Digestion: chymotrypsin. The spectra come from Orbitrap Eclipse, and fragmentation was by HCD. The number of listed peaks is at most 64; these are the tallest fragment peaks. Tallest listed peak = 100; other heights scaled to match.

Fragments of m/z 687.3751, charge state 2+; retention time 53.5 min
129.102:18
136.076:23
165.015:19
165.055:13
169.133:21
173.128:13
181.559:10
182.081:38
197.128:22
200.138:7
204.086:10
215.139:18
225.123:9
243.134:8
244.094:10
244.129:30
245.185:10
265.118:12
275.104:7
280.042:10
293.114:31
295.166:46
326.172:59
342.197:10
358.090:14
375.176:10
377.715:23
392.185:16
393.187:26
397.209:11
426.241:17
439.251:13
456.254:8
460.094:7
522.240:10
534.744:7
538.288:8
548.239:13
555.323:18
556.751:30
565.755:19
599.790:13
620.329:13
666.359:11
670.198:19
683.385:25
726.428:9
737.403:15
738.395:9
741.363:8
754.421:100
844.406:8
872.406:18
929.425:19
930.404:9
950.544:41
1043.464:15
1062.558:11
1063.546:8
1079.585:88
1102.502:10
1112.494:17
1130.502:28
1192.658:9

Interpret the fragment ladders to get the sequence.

Neutral precursor mass: 1372.736 Da, from m/z 687.3751 at charge 2+.

y ions read from the C-terminal end; the starting point is water plus a proton (19.018):
y1 182.081: +163.063 = Y
y2 295.166: +113.085 = L/I
y ion 620.329: +325.163 = an unassigned stretch
What is left from the last y ion to MH+: 753.41 = an unassigned stretch

For the b series, read from the N-terminus and start from a proton (1.007):
b2 200.138: +199.131 = maybe A + K; order not shown
b4 456.254: +256.116 = maybe Q + Q
b5 555.323: +99.069 = V
b6 683.385: +128.062 = Q
b7 754.421: +71.036 = A
b9 950.544: +196.123 = maybe P + V; order not shown
b10 1079.585: +129.041 = E
b11 1192.658: +113.073 = L/I
Taking water and the last b ion from MH+ leaves 163.07 = Y

The steps fix <gap 199.131><gap 256.116>VQA<gap 196.123>ELY, where a mass stands for residues that they leave open. L is written for L/I.

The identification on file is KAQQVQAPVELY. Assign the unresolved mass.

Gap 199.131 -> KA (199.132)
Gap 256.116 -> QQ (256.117)
Gap 196.123 -> PV (196.121)
The whole peptide comes to 1372.735 Da, against 1372.736 measured.

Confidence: near certain
Peak assignments:
- Y immonium, 136.076
- int PV-CO, 169.133
- y1, 182.081
- int PV, 197.128
- b2, 200.138
- int EL-CO, 215.139
- int EL-H2O, 225.123
- int EL, 243.134
- y2, 295.166
- int PVE, 326.172
- b6++, 342.197
- b7++, 377.715
- int APVE, 397.209
- b8++, 426.241
- b4, 456.254
- b5, 555.323
- y5, 620.329
- b6-NH3, 666.359
- b6, 683.385
- a7, 726.428
- b7, 754.421
- b9, 950.544
- b10-NH3, 1062.558
- b10, 1079.585
- b11, 1192.658